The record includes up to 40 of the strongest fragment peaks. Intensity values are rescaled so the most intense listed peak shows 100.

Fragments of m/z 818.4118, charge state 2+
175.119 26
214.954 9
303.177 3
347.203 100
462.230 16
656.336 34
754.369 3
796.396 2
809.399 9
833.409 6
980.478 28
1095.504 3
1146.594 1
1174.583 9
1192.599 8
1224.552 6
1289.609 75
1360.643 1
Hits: {"KFADYPSPASPAGATR": "55%"}
Assigned peaks: y1 (175.119), b3 (347.203), b4 (462.230), y15 2+ (754.369), precursor-H2O 2+ (809.399), y12 (1174.583), b13 (1289.609), b14 (1360.643)

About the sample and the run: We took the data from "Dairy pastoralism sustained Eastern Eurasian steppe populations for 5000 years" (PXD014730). Sample details: organism: Homo sapiens (ancient); material: dental calculus; extract: demineralized, SP3 protein extraction. Proteins were subjected to digestion with trypsin. Mass spectrometer: Q Exactive.